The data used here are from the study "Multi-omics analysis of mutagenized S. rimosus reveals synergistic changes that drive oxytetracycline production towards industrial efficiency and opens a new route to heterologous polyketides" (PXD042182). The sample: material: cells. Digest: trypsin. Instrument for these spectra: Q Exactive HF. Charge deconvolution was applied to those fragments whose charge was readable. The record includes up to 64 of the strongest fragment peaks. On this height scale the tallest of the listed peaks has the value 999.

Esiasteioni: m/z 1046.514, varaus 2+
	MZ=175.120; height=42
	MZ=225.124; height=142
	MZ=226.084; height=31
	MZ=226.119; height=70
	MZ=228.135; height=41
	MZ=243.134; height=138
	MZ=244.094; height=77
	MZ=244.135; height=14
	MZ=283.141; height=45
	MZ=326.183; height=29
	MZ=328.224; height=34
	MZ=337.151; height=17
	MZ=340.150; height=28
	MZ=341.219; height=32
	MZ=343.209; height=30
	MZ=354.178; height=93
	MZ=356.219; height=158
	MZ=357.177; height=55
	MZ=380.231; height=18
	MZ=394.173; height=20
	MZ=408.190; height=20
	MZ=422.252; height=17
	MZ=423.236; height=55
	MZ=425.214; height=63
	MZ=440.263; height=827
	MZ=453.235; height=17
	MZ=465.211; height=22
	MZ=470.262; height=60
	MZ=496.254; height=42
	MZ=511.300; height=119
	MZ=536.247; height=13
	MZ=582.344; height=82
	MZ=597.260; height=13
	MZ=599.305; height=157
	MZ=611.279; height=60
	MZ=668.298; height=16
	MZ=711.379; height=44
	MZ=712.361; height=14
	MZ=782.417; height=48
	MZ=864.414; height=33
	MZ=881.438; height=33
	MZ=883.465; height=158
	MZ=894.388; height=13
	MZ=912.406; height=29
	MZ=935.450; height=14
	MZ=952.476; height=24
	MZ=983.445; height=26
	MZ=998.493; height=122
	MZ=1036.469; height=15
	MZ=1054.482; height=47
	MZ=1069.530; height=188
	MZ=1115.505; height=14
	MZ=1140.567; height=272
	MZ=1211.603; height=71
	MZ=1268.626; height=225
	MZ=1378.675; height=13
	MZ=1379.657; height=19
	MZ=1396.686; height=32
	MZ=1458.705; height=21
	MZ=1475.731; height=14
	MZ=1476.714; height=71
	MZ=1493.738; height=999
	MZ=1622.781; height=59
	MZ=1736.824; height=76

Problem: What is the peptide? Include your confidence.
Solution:
1. [Acetyl]-SILNEPQGAAADTAEAAPPAR	99%

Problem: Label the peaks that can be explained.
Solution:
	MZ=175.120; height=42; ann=y1
	MZ=225.124; height=142; ann=b2-H2O
	MZ=226.084; height=31; ann=NE-H2O internal
	MZ=226.119; height=70; ann=PQ internal
	MZ=228.135; height=41; ann=LN internal
	MZ=243.134; height=138; ann=b2
	MZ=244.094; height=77; ann=NE internal
	MZ=244.135; height=14; ann=?
	MZ=283.141; height=45; ann=PQG internal
	MZ=326.183; height=29; ann=y3-NH3
	MZ=328.224; height=34; ann=a3
	MZ=337.151; height=17; ann=?
	MZ=340.150; height=28; ann=?
	MZ=341.219; height=32; ann=ILN internal
	MZ=343.209; height=30; ann=y3
	MZ=354.178; height=93; ann=PQGA internal
	MZ=356.219; height=158; ann=b3
	MZ=357.177; height=55; ann=LNE internal
	MZ=380.231; height=18; ann=?
	MZ=394.173; height=20; ann=?
	MZ=408.190; height=20; ann=?
	MZ=422.252; height=17; ann=y4-H2O
	MZ=423.236; height=55; ann=y4-NH3
	MZ=425.214; height=63; ann=PQGAA internal
	MZ=440.263; height=827; ann=y4
	MZ=453.235; height=17; ann=b4-NH3
	MZ=465.211; height=22; ann=?
	MZ=470.262; height=60; ann=b4
	MZ=496.254; height=42; ann=PQGAAA internal
	MZ=511.300; height=119; ann=y5
	MZ=536.247; height=13; ann=?
	MZ=582.344; height=82; ann=?
	MZ=597.260; height=13; ann=?
	MZ=599.305; height=157; ann=b5
	MZ=611.279; height=60; ann=?
	MZ=668.298; height=16; ann=?
	MZ=711.379; height=44; ann=y7
	MZ=712.361; height=14; ann=?
	MZ=782.417; height=48; ann=y8
	MZ=864.414; height=33; ann=b8-NH3
	MZ=881.438; height=33; ann=b8
	MZ=883.465; height=158; ann=y9
	MZ=894.388; height=13; ann=?
	MZ=912.406; height=29; ann=?
	MZ=935.450; height=14; ann=b9-NH3
	MZ=952.476; height=24; ann=b9
	MZ=983.445; height=26; ann=?
	MZ=998.493; height=122; ann=y10
	MZ=1036.469; height=15; ann=?
	MZ=1054.482; height=47; ann=?
	MZ=1069.530; height=188; ann=y11
	MZ=1115.505; height=14; ann=?
	MZ=1140.567; height=272; ann=y12
	MZ=1211.603; height=71; ann=y13
	MZ=1268.626; height=225; ann=y14
	MZ=1378.675; height=13; ann=y15-H2O
	MZ=1379.657; height=19; ann=y15-NH3
	MZ=1396.686; height=32; ann=y15
	MZ=1458.705; height=21; ann=?
	MZ=1475.731; height=14; ann=y16-H2O
	MZ=1476.714; height=71; ann=y16-NH3
	MZ=1493.738; height=999; ann=y16
	MZ=1622.781; height=59; ann=y17
	MZ=1736.824; height=76; ann=y18